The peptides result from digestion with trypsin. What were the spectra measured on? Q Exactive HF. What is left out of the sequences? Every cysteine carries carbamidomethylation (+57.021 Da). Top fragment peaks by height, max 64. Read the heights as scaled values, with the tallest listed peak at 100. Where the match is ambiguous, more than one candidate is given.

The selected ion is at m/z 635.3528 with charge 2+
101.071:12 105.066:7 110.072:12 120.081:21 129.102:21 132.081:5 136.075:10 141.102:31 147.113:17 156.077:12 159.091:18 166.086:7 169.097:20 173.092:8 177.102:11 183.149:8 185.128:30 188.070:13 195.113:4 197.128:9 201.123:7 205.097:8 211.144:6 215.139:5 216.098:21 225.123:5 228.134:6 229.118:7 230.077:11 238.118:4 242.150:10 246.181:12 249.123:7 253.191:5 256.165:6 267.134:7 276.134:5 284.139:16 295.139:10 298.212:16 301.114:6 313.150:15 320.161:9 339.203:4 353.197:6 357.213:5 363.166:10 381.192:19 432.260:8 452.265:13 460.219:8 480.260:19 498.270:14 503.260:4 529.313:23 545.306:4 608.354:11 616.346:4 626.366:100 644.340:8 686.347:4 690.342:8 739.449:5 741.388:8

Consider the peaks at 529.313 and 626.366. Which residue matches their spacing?
Here the gap is 97.053, a match for proline (P) with its residue mass of 97.053.

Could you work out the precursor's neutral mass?
From (m/z − 1.00728) × 2 we get 1268.691 Da.

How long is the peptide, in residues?
It has 11 residues.

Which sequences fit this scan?
APSQFLPPWVK, confident

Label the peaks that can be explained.
101.071 Q immonium; 120.081 F immonium; 129.102 y1-18; 141.102 a2; 147.113 y1; 159.091 W immonium; 169.097 b2; 228.134 a3; 238.118 b3-18; 246.181 y2; 295.139 internal PSQ-18; 313.150 internal PSQ; 363.166 internal SQF; 381.192 internal PPW; 432.260 y3; 460.219 internal PSQF; 480.260 internal PPWV; 529.313 y4; 616.346 a6; 626.366 y5; 644.340 b6; 739.449 y6; 741.388 b7

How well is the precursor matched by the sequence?
The m/z should be 635.3531 in theory, so the error is -0.5 ppm.